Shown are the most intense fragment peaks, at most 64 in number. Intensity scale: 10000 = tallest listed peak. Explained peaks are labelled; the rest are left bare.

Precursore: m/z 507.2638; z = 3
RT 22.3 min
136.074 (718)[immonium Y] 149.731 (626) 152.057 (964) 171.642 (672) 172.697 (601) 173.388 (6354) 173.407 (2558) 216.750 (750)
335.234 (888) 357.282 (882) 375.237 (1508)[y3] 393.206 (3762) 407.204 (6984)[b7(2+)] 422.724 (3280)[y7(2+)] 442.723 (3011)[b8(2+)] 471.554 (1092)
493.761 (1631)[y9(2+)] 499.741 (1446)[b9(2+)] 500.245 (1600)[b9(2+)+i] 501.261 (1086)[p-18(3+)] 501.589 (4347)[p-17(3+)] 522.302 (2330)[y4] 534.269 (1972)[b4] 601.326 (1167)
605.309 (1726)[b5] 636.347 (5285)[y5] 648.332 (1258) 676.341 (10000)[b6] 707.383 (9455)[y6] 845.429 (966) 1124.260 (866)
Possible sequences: {"YRVDAAHANFVTR": "99%"}
Modifications: none
Formula: C67H102N22O19
Monoisotopic mass: 1518.7692 Da
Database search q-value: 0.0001
Taxon: Ferrimicrobium acidiphilum
Order not shown by the fragments: Y1-D4, V11-R13

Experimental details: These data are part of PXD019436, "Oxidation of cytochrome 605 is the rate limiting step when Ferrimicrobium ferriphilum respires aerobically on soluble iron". The specimen is from Ferrimicrobium acidiphilum DSM 19497. The study asks which respiratory proteins let the acidophilic actinobacterium Ferrimicrobium acidiphilum oxidise extracellular ferrous iron, combining in situ absorbance kinetics on intact cells with genomic and proteomic analysis. For the proteome, a single cell pellet was digested and fractionated offline into 12 fractions, each analysed by LC-MS/MS. Sample details: run type: fraction series; strain: DSM 19497; material: cells; fraction: basic reverse phase fraction 09. The peptides come from proteins digested with trypsin. MS instrument: Orbitrap Fusion | fragmentation: HCD.